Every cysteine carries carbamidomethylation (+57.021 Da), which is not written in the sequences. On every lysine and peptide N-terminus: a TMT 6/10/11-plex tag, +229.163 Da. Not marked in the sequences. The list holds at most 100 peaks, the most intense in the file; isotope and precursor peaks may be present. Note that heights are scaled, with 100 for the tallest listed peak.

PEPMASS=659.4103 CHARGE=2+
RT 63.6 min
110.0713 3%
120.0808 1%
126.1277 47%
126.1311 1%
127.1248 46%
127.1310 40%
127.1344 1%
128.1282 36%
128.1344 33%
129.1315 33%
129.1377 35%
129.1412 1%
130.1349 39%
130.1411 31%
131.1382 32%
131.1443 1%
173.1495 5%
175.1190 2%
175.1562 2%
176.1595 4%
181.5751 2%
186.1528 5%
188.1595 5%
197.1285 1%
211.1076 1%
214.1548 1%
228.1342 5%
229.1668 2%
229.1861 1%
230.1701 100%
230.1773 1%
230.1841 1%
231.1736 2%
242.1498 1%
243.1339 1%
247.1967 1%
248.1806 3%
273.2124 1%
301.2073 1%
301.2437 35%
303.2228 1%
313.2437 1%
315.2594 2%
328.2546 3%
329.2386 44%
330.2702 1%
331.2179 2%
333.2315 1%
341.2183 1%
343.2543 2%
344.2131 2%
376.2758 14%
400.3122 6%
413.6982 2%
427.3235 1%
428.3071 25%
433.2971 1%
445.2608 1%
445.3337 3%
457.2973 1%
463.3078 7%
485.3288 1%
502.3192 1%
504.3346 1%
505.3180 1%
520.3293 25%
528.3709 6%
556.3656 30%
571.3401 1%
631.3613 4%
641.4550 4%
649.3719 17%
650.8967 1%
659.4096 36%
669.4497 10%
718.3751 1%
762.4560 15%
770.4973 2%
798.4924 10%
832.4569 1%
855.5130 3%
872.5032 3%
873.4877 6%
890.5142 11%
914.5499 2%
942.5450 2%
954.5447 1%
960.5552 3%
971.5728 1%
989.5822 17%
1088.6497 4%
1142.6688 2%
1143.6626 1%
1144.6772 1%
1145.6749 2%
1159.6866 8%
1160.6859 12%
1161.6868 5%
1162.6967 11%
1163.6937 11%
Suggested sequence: VVQLEGSK [almost certain]
PTMs: only the fixed ones; Precursor error: -0.7 ppm; Matched intensity: 86%; Backbone bonds with an ion: 7 of 7; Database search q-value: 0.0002; Source protein: 6-phosphogluconate dehydrogenase, decarboxylating (Pgd, Q9DCD0); Protein's organism: Mus musculus
Ion assignments: 126.1277 -> reporter ion, 126.1311 -> reporter ion, 127.1248 -> reporter ion, 127.1310 -> reporter ion, 127.1344 -> reporter ion, 128.1282 -> reporter ion, 128.1344 -> reporter ion, 129.1315 -> reporter ion, 129.1377 -> reporter ion, 129.1412 -> reporter ion, 130.1349 -> reporter ion, 130.1411 -> reporter ion, 131.1382 -> reporter ion, 131.1443 -> reporter ion, 214.1548 -> internal-QL-CO, 228.1342 -> internal-VQ, 230.1701 -> cleaved tag, 231.1736 -> cleaved tag 13C, 242.1498 -> internal-QL, 243.1339 -> internal-LE, 301.2437 -> a1, 329.2386 -> b1, 341.2183 -> internal-VQL, 376.2758 -> y1, 400.3122 -> a2, 428.3071 -> b2, 463.3078 -> y2, 502.3192 -> y3-H2O, 520.3293 -> y3, 528.3709 -> a3, 556.3656 -> b3, 631.3613 -> y4-H2O, 641.4550 -> a4, 649.3719 -> y4, 650.8967 -> precursor-NH3++, 659.4096 -> precursor++, 669.4497 -> b4, 762.4560 -> y5, 770.4973 -> a5, 798.4924 -> b5, 855.5130 -> b6, 872.5032 -> y6-H2O, 873.4877 -> y6-NH3, 890.5142 -> y6, 914.5499 -> a7, 942.5450 -> b7, 971.5728 -> y7-H2O, 989.5822 -> y7

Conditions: Biological source: Mus musculus. Recorded for this sample: strain: C57BL/6J background; material: hippocampus; time: postnatal day 20; extract: total proteome (phospho-enrichment flow-through), high-pH reversed-phase fraction; tmt mix: 5 control and 5 Ndr1/2 double knockout hippocampi; fraction: high-pH fraction 4. Protein cleavage by trypsin. Spectra were acquired by HCD fragmentation; the instrument was Orbitrap Eclipse.